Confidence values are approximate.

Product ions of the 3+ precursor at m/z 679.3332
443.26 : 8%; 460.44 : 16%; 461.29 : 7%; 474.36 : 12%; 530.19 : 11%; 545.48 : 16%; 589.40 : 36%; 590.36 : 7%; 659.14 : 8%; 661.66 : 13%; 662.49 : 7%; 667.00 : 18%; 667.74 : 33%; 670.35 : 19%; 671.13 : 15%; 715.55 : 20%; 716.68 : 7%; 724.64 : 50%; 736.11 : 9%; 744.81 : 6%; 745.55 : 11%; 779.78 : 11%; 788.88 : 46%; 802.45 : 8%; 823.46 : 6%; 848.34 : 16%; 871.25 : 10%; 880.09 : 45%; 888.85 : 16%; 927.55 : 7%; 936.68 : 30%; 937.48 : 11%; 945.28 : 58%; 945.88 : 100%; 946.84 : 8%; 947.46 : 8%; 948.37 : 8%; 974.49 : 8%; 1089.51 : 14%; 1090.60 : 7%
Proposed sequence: EAFLSGDQVDGDNVESLIK, 99%
Elemental formula: C87H138N22O34 | Intensity explained: 69% | Bond coverage: 10 of 18 | Neutral mass: 2034.978 Da | Stretches of unproven order: E1-S5, G6-D7, G11-D12, N13-V14, S16-L17
Ions assigned: b18++ (945.88), b14++ (724.64), b15++ or y15++ (788.88), b17-H2O++ (880.09), y5+ (589.40), b18-H2O++ (936.68), b14-H2O++ (715.55), y6-H2O+ (670.35), b8+ (848.34), b17++ (888.85), y10++ (545.48), y4+ (460.44), y10+ (1089.51), b9++ (474.36), b5-H2O+ (530.19), y14-H2O++ (736.11), y7+ (802.45), y9+ (974.49), b9+ (947.46), y12++ (659.14), y10+ 13C (1090.60), y5+ 13C (590.36), y14++ (744.81), b16-H2O++ (823.46)

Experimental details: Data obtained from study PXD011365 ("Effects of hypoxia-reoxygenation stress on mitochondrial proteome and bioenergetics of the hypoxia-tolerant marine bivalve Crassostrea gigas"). Source organism: Magallana gigas. Sample conditions: material: gill mitochondria. Protein digestion was performed with trypsin. Fragment ions were generated by CID. Fragment m/z values are accurate only to about 0.5.